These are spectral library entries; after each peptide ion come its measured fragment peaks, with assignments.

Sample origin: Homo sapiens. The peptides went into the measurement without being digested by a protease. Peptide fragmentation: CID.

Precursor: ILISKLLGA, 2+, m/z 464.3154
(147.077,1) <y2>
(178.249,1)
(199.181,22) <a2>
(227.176,30) <b2>
(295.238,3)
(340.260,5) <b3>
(351.232,3) <y7²⁺>
(351.675,4)
(383.229,4)
(427.291,2) <b4>
(428.280,1)
(431.087,4)
(441.711,1)
(446.252,1)
(446.290,2)
(447.118,22)
(501.340,3) <y5>
(544.281,3)
(555.385,1) <b5>
(588.372,23) <y6>
(624.337,2)
(630.771,2)
(668.472,1) <b6>
(683.449,1) <y7-H2O>
(701.457,100) <y7>
(702.352,5)
(717.328,2)
(781.556,8) <b7>
(814.542,3) <y8>
Reliability: almost certain, 99%

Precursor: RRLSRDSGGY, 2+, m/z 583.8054
(178.243,3)
(271.187,2)
(296.182,4) <b2-NH3>
(306.209,3)
(313.209,2) <b2>
(314.206,5)
(327.221,3)
(335.217,11) <b5²⁺>
(335.710,4)
(343.730,15)
(344.222,4)
(383.725,3) <b6-H2O²⁺>
(384.217,11) <b6-NH3²⁺>
(392.730,14) <b6²⁺>
(394.248,4)
(401.736,2)
(443.321,3)
(457.222,3)
(467.268,3)
(475.781,21)
(484.263,5) <b9-H2O²⁺>
(484.758,5) <b9-NH3²⁺>
(493.271,14) <b9²⁺>
(496.749,9) <y9-H2O²⁺>
(501.746,3)
(502.286,30)
(505.755,12) <y9²⁺>
(509.783,3)
(518.249,3)
(519.246,4)
(523.372,13)
(527.366,3)
(536.271,2)
(538.810,3)
(542.289,3)
(544.784,8)
(545.274,7)
(550.296,3)
(551.293,5)
(551.775,3)
(552.791,4)
(553.789,32)
(555.344,3)
(556.789,5)
(557.282,18)
(558.273,6)
(559.795,14)
(560.558,2)
(560.754,3)
(561.296,10)
(562.794,19)
(565.394,6)
(565.794,47)
(566.288,100)
(567.278,8)
(568.800,5)
(635.325,3)
(689.254,2)
(705.297,2)
(723.305,3) <y7-H2O>
(748.409,3)
(836.391,4) <y8-H2O>
(854.402,9) <y8>
(1010.500,2) <y9>
Reliability: almost certain, 99%